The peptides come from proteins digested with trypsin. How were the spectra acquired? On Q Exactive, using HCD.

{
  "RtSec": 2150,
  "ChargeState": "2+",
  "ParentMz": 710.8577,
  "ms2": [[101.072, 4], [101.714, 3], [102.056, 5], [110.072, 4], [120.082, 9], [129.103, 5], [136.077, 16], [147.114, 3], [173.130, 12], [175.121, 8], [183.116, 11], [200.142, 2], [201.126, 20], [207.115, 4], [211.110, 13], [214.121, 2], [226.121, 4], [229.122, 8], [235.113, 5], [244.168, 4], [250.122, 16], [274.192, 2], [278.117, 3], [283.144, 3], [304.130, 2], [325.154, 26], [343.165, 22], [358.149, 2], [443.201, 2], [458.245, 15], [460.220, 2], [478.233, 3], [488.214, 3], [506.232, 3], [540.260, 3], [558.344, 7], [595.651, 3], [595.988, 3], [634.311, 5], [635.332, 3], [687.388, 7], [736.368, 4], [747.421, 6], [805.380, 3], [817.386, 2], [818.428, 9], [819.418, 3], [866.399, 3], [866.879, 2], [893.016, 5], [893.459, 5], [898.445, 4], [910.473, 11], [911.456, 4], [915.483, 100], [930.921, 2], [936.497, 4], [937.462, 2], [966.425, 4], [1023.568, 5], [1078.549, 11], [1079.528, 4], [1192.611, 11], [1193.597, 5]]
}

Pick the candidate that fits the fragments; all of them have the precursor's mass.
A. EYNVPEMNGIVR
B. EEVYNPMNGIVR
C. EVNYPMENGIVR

Option C, EVNYPMENGIVR.

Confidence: almost certain, 99%
Assigned peaks:
y1 175.121
y2 274.192
y5 558.344
y6 687.388
y7 818.428
y8 915.483
y8^2+ 458.245
y9 1078.549
b2 229.122
b3 343.165
b4 506.232
b2-H2O 211.110
b3-H2O 325.154
a1 102.056
a2 201.126
a4 478.233
int VN 214.121
int NY-CO 250.122
int NY 278.117
int PME 358.149
Imm-Y 136.077